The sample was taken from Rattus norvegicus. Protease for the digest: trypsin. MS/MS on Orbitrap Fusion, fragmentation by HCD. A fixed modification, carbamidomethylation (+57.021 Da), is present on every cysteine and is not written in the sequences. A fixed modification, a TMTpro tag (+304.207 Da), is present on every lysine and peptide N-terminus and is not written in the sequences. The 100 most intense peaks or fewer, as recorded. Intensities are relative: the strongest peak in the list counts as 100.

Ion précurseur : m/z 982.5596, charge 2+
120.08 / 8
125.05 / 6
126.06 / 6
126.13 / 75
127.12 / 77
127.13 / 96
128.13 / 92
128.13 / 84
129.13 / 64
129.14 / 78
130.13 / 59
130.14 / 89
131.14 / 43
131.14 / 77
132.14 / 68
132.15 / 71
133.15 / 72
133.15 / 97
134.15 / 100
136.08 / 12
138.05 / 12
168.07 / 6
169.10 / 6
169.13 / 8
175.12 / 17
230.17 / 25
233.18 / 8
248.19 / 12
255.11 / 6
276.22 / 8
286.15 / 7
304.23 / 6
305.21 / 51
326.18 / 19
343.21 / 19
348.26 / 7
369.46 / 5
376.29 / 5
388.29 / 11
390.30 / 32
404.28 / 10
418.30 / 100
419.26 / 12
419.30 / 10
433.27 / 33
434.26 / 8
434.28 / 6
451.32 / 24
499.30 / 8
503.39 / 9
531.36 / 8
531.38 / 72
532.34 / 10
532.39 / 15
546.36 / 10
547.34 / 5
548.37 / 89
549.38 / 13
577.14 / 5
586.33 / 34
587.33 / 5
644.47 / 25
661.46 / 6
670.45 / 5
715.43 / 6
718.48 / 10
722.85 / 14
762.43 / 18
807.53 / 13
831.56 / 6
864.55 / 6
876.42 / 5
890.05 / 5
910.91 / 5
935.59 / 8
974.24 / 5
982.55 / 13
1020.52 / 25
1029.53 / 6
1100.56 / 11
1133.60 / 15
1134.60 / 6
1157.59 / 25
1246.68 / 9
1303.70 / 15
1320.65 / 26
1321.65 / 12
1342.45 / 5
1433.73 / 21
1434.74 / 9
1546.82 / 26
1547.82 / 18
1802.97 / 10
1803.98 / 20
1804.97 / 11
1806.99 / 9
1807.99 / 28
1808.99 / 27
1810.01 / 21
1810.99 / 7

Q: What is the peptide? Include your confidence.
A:
#1 LLIYGASNLESGVPAR - firm, 99%

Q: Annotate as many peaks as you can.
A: 126.13 -> reporter ion; 127.12 -> reporter ion; 127.13 -> reporter ion; 128.13 -> reporter ion; 128.13 -> reporter ion; 129.13 -> reporter ion; 129.14 -> reporter ion; 130.13 -> reporter ion; 130.14 -> reporter ion; 131.14 -> reporter ion; 131.14 -> reporter ion; 132.14 -> reporter ion; 132.15 -> reporter ion; 133.15 -> reporter ion; 133.15 -> reporter ion; 134.15 -> reporter ion; 136.08 -> imm(Y); 169.10 -> int. PA; 175.12 -> y1; 305.21 -> whole tag; 326.18 -> y3-NH3; 343.21 -> y3; 390.30 -> a1; 418.30 -> b1; 419.30 -> b1 iso1; 499.30 -> y5; 503.39 -> a2; 531.38 -> b2; 532.39 -> b2 iso1; 586.33 -> y6; 587.33 -> y6 iso1; 644.47 -> b3; 807.53 -> b4; 864.55 -> b5; 935.59 -> b6; 982.55 -> precursor 2+; 1029.53 -> y10; 1100.56 -> y11; 1157.59 -> y12; 1320.65 -> y13; 1321.65 -> y13 iso1; 1433.73 -> y14; 1434.74 -> y14 iso1; 1546.82 -> y15; 1547.82 -> y15 iso1

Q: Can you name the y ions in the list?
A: y1, y3, y5, y6, y10, y11, y12, y13, y14 and y15.

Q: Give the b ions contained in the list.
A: b1, b2, b3, b4, b5 and b6.

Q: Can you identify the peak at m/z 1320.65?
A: The peak at m/z 1320.65 belongs to y13, i.e. the last 13 residues (YGASNLESGVPAR), charge 1+.

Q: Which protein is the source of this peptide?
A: Ig-like domain-containing protein (A0ABK0L0G0), residues 57 to 72.